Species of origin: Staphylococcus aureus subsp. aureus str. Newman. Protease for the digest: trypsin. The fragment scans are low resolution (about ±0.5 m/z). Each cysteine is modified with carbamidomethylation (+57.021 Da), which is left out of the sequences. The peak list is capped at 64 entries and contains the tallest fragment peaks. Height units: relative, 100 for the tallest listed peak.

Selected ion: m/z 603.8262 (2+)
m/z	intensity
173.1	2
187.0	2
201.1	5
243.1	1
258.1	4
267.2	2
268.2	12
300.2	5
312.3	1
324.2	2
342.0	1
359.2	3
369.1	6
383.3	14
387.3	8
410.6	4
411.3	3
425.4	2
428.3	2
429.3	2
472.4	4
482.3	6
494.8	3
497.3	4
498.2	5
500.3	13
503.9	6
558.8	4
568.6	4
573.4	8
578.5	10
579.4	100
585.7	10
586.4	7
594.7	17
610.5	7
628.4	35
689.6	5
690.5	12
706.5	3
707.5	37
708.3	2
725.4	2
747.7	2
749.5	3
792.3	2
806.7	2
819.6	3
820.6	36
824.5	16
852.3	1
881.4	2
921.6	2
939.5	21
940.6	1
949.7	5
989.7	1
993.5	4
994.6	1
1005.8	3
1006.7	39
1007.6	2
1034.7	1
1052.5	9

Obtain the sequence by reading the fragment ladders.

The neutral mass of the precursor (m/z 603.8262, 2+) is 1205.638 Da.

y series, C-terminal end first, starting from the mass of water plus a proton (19.018):
y ion 268.2: +249.2 = unidentified residues
y ion 383.3: +115.1 = D
y ion 579.4: +196.1 = a gap (could be P + V, in either order)
y ion 707.5: +128.1 = K/Q
y ion 820.6: +113.1 = L/I
y ion 949.7: +129.1 = E
y ion 1006.7: +57.0 = G
The whole peptide (MH+) lies 199.9 above the last y ion, matching a gap (could be A + E, or L/I + S, or T + V, in either order)

b series, read from the N-terminus, starting from a proton (1.007):
b2 201.1: +200.1 = a gap (could be A + E, or L/I + S, or T + V, in either order)
b3 258.1: +57.0 = G
b4 387.3: +129.2 = E
b5 500.3: +113.0 = L/I
b6 628.4: +128.1 = K/Q
b7 725.4: +97.0 = P
b8 824.5: +99.1 = V
b9 939.5: +115.0 = D
b10 1052.5: +113.0 = L/I
Beyond the last b ion, up to the whole peptide (MH+, less water): 136.1 = unidentified residues

Result: <200.1>GEL(K/Q)PVDL<136.1>, incomplete where a mass is shown. I and L are not distinguished.

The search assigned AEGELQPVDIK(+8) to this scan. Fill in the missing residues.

Gap 200.1 -> AE (200.080)
Gap 136.1 -> K(+8) (136.109)
The whole peptide comes to 1205.638 Da, against 1205.638 measured.

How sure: 99%
Marked peaks:
  201.1 b2
  258.1 b3
  268.2 y2
  359.2 a4
  383.3 y3
  387.3 b4
  472.4 a5
  500.3 b5
  503.9 y9++
  568.6 y10++
  579.4 y5
  594.7 p-H2O++
  610.5 b6-H2O
  628.4 b6
  689.6 y6-H2O
  690.5 y6-NH3
  707.5 y6
  725.4 b7
  820.6 y7
  824.5 b8
  939.5 b9
  940.6 b9 M+1
  949.7 y8
  1006.7 y9
  1007.6 y9 M+1
  1052.5 b10